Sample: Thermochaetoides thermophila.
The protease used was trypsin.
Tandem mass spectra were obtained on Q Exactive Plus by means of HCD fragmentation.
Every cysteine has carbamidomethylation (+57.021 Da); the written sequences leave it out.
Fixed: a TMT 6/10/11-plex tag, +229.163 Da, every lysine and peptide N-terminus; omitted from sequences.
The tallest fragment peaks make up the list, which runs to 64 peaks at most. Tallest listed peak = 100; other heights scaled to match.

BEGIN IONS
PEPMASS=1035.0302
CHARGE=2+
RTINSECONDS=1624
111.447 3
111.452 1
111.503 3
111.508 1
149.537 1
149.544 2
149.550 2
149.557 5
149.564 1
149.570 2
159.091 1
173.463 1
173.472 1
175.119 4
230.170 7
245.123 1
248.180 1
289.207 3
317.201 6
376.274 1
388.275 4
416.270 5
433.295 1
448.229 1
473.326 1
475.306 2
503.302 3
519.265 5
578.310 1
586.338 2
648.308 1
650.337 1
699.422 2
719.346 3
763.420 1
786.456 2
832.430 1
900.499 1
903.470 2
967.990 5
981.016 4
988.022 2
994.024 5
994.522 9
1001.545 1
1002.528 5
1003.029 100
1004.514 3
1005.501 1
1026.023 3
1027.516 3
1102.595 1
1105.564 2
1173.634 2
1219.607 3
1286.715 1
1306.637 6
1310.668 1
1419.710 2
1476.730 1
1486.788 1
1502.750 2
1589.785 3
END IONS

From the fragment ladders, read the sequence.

The precursor m/z of 1035.0302 at charge 2+ translates to a neutral mass of 2068.046 Da.

y ions, from the C-terminus, starting at water plus a proton (19.018):
y1 175.119: +156.101 = R
y3 448.229: +273.110 = maybe C(+57.02) + L/I, or S + W; order not shown
y4 519.265: +71.036 = A
y5 648.308: +129.043 = E
y6 719.346: +71.038 = A
y7 832.430: +113.084 = L/I
y8 903.470: +71.040 = A
y9 1004.514: +101.044 = T
y10 1105.564: +101.050 = T
y11 1219.607: +114.043 = N
y12 1306.637: +87.030 = S
y13 1419.710: +113.073 = L/I
Gap between the last y ion and the whole peptide (MH+): 649.34 = a gap (residues unknown)

Reading from the N-terminal end, the b series starts at a proton (1.007):
b1 317.201: +316.194 = S with the terminal +229.16
b2 416.270: +99.069 = V
b3 503.302: +87.032 = S
b4 650.337: +147.035 = M(+15.99)
b5 763.420: +113.083 = L/I

Result: SVSM(+15.99)LSNTTALAEA[273.110]R, incomplete where a mass is shown. L = Leu or Ile.

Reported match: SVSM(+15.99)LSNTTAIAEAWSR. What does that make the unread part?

273.110 Da is WS, whose residues add up to 273.111.
Its calculated mass is 2068.046 Da, and the precursor gives 2068.046.

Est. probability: 0.99
What each peak is: 159.091 (imm W), 175.119 (y_1), 230.170 (cleaved tag), 245.123 (y_2-NH3), 289.207 (a_1), 317.201 (b_1), 388.275 (a_2), 416.270 (b_2), 448.229 (y_3), 475.306 (a_3), 503.302 (b_3), 519.265 (y_4), 586.338 (b_4-CH4SO), 648.308 (y_5), 650.337 (b_4), 699.422 (b_5-CH4SO), 719.346 (y_6), 763.420 (b_5), 786.456 (b_6-CH4SO), 832.430 (y_7), 900.499 (b_7-CH4SO), 903.470 (y_8), 1001.545 (b_8-CH4SO), 1003.029 (parent-CH4SO²⁺), 1004.514 (y_9), 1026.023 (parent-H2O²⁺), 1102.595 (b_9-CH4SO), 1105.564 (y_10), 1173.634 (b_10-CH4SO), 1219.607 (y_11), 1286.715 (b_11-CH4SO), 1306.637 (y_12), 1419.710 (y_13), 1486.788 (b_13-CH4SO), 1502.750 (y_14-CH4SO), 1589.785 (y_15-CH4SO)